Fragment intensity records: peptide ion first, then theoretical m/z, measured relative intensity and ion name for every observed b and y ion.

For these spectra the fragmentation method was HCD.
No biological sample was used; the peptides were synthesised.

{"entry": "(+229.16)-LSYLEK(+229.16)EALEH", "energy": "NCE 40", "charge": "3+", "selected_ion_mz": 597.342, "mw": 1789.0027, "ions": [[156.08,1000,"y1"],[285.12,80,"y2"],[343.25,100,"b1"],[398.20,20,"y3"],[430.29,80,"b2"],[469.24,10,"y4"],[593.35,110,"b3"],[596.87,110,"b6²⁺"],[661.39,310,"b7²⁺"],[696.91,240,"b8²⁺"],[706.43,50,"b4"],[753.45,70,"b9²⁺"],[817.97,50,"b10²⁺"],[835.48,40,"b5"]]}

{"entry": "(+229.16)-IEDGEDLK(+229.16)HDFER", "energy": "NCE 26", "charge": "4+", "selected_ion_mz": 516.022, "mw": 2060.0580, "ions": [[175.12,160,"y1"],[343.25,100,"b1"],[352.16,670,"y5²⁺"],[354.20,100,"y6³⁺"],[391.89,930,"y7³⁺"],[430.23,510,"y8³⁺"],[451.23,280,"y3"],[472.30,180,"b2"],[473.25,50,"y9³⁺"],[492.25,1000,"y10³⁺"],[499.28,400,"b9³⁺"],[530.60,140,"y11³⁺"],[530.79,600,"y6²⁺"],[537.62,550,"b10³⁺"],[566.26,420,"y4"],[573.61,30,"y12³⁺"],[587.32,750,"b3"],[629.66,400,"b12³⁺"],[644.35,290,"b4"],[644.85,480,"y8²⁺"],[679.88,920,"b8²⁺"],[703.32,410,"y5"],[709.37,100,"y9²⁺"],[773.39,310,"b5"],[795.39,40,"y11²⁺"],[859.91,90,"y12²⁺"],[888.41,620,"b6"]]}

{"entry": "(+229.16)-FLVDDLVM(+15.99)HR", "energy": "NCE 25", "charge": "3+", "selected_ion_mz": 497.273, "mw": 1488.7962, "ions": [[175.12,130,"y1"],[230.11,70,"y3²⁺"],[279.64,230,"y4²⁺"],[312.18,170,"y2"],[336.19,460,"y5²⁺"],[377.24,60,"b1"],[393.70,400,"y6²⁺"],[451.21,180,"y7²⁺"],[459.21,670,"y3"],[490.32,540,"b2"],[558.28,700,"y4"],[589.39,380,"b3"],[658.35,50,"b9²⁺"],[671.37,80,"y5"],[704.42,360,"b4"],[786.39,90,"y6"],[819.45,1000,"b5"],[901.42,110,"y7"],[932.53,410,"b6"]]}

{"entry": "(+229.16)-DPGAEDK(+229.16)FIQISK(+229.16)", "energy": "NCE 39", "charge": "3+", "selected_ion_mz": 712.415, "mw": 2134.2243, "ions": [[345.20,1000,"b1"],[376.28,160,"y1"],[442.25,20,"b2"],[463.31,320,"y2"],[499.27,40,"b3"],[570.31,40,"b4"],[576.39,190,"y3"],[586.32,100,"b7²⁺"],[659.86,150,"b8²⁺"],[661.43,270,"y7²⁺"],[699.35,60,"b5"],[704.45,190,"y4"],[716.40,110,"b9²⁺"],[718.95,40,"y8²⁺"],[780.43,120,"b10²⁺"],[783.47,10,"y9²⁺"],[814.38,190,"b6"],[818.99,60,"y10²⁺"],[836.97,30,"b11²⁺"],[847.50,20,"y11²⁺"],[880.49,20,"b12²⁺"],[896.02,310,"y12²⁺"],[964.60,50,"y6"],[1171.64,10,"b7"]]}

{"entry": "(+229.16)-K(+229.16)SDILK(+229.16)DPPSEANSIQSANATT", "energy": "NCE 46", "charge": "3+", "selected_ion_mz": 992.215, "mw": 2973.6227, "ions": [[120.07,50,"y1"],[221.11,50,"y2"],[294.22,10,"b1²⁺"],[395.25,390,"b3²⁺"],[451.79,50,"b4²⁺"],[508.33,30,"b5²⁺"],[587.43,130,"b1"],[674.46,30,"b2"],[686.96,120,"b6²⁺"],[744.47,1000,"b7²⁺"],[789.49,360,"b3"],[793.00,10,"b8²⁺"],[902.57,90,"b4"],[949.56,30,"b11²⁺"],[985.08,10,"b12²⁺"],[1015.66,70,"b5"],[1042.10,30,"b13²⁺"],[1372.91,10,"b6"],[1487.94,40,"b7"]]}

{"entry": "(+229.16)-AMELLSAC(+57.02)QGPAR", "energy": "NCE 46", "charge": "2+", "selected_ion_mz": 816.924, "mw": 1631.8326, "ions": [[175.12,740,"y1"],[246.16,50,"y2"],[301.21,790,"b1"],[343.21,80,"y3"],[400.23,120,"y4"],[432.25,380,"b2"],[528.29,60,"y5"],[561.29,1000,"b3"],[674.37,610,"b4"],[688.32,40,"y6"],[759.36,30,"y7"],[787.46,200,"b5"],[874.49,110,"b6"],[945.53,10,"b7"],[959.47,40,"y9"],[1072.56,50,"y10"],[1201.60,30,"y11"],[1332.64,20,"y12"]]}

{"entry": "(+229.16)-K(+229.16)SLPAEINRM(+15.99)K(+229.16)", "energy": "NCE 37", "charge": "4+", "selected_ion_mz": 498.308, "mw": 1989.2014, "ions": [[294.22,100,"b1²⁺"],[337.73,300,"b2²⁺"],[376.28,329,"y1"],[394.28,743,"b3²⁺"],[442.80,29,"b4²⁺"],[453.77,86,"y5²⁺"],[478.32,471,"b5²⁺"],[489.97,186,"b9³⁺"],[538.98,29,"b10³⁺"],[542.84,1000,"b6²⁺"],[553.81,14,"y7²⁺"],[587.43,14,"b1"],[599.38,214,"b7²⁺"],[602.34,157,"y8²⁺"],[656.41,129,"b8²⁺"],[674.46,29,"b2"],[702.40,29,"y10²⁺"],[787.54,43,"b3"],[807.97,86,"b10²⁺"],[1084.68,14,"b6"]]}

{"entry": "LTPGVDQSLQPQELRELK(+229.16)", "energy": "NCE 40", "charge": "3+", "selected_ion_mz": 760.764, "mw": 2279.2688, "ions": [[215.14,96,"b2"],[376.28,479,"y1"],[387.76,32,"y4²⁺"],[444.30,245,"y5²⁺"],[489.36,170,"y2"],[508.82,43,"y6²⁺"],[572.85,21,"y7²⁺"],[618.40,149,"y3"],[621.37,1000,"y8²⁺"],[685.40,234,"y9²⁺"],[741.95,266,"y10²⁺"],[774.50,43,"y4"],[785.46,553,"y11²⁺"],[849.49,458,"y12²⁺"],[887.59,85,"y5"],[907.00,426,"y13²⁺"],[956.54,96,"y14²⁺"],[985.05,245,"y15²⁺"],[1016.63,32,"y6"],[1033.58,64,"y16²⁺"],[1144.69,32,"y7"],[1241.74,532,"y8"],[1369.80,64,"y9"],[1482.88,32,"y10"],[1569.92,32,"y11"],[1813.00,32,"y13"]]}

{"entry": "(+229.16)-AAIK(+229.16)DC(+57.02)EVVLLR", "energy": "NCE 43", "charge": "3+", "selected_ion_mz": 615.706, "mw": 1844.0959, "ions": [[175.12,910,"y1"],[288.20,110,"y2"],[301.21,310,"b1"],[372.24,350,"b2"],[401.29,120,"y3"],[421.80,140,"b4²⁺"],[479.31,490,"b5²⁺"],[485.33,160,"b3"],[500.36,120,"y4"],[559.33,120,"b6²⁺"],[599.42,190,"y5"],[623.85,1000,"b7²⁺"],[673.38,520,"b8²⁺"],[680.89,30,"y9²⁺"],[722.92,240,"b9²⁺"],[728.47,80,"y6"],[737.44,30,"y10²⁺"],[772.96,70,"y11²⁺"],[779.46,30,"b10²⁺"],[836.00,50,"b11²⁺"],[888.50,310,"y7"],[1003.52,80,"y8"]]}

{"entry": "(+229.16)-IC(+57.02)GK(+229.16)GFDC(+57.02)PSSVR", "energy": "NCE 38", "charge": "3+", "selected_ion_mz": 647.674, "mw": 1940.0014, "ions": [[175.12,411,"y1"],[274.19,36,"y2"],[343.25,196,"b1"],[361.22,18,"y3"],[459.29,71,"b4²⁺"],[487.80,71,"b5²⁺"],[503.28,54,"b2"],[545.30,143,"y5"],[560.31,18,"b3"],[561.33,89,"b6²⁺"],[618.84,1000,"b7²⁺"],[691.36,36,"y10²⁺"],[698.86,357,"b8²⁺"],[705.33,804,"y6"],[719.87,107,"y11²⁺"],[790.90,125,"b10²⁺"],[799.88,303,"y12²⁺"],[834.42,107,"b11²⁺"],[883.95,143,"b12²⁺"],[967.43,18,"y8"],[1024.45,89,"y9"]]}

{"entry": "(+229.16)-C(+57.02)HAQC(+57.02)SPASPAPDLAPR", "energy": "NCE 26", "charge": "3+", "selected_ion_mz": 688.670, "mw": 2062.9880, "ions": [[175.12,45,"y1"],[272.17,45,"y2"],[334.69,182,"y6²⁺"],[343.21,45,"y3"],[363.68,409,"b4²⁺"],[418.73,136,"y8²⁺"],[443.70,273,"b5²⁺"],[456.29,182,"y4"],[462.25,91,"y9²⁺"],[487.21,500,"b6²⁺"],[527.26,136,"b2"],[535.74,45,"b7²⁺"],[546.30,273,"y11²⁺"],[571.26,455,"b8²⁺"],[598.30,182,"b3"],[614.77,318,"b9²⁺"],[663.30,45,"b10²⁺"],[668.37,409,"y6"],[698.82,45,"b11²⁺"],[726.36,182,"b4"],[739.41,45,"y7"],[836.46,1000,"y8"],[886.39,91,"b5"],[923.49,364,"y9"],[973.42,273,"b6"],[994.53,182,"y10"],[1091.58,500,"y11"],[1141.51,45,"b8"],[1178.62,91,"y12"],[1228.54,91,"b9"]]}

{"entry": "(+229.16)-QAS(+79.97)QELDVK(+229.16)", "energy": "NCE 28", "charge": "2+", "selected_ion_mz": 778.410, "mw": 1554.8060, "ions": [[358.23,490,"b1"],[376.28,550,"y1"],[429.27,270,"b2"],[475.34,1000,"y2"],[590.37,180,"y3"],[703.46,170,"y4"],[832.50,100,"y5"],[853.37,90,"b5"],[960.56,140,"y6"],[966.45,80,"b6"],[1081.48,230,"b7"],[1127.55,80,"y7"],[1180.54,80,"b8"]]}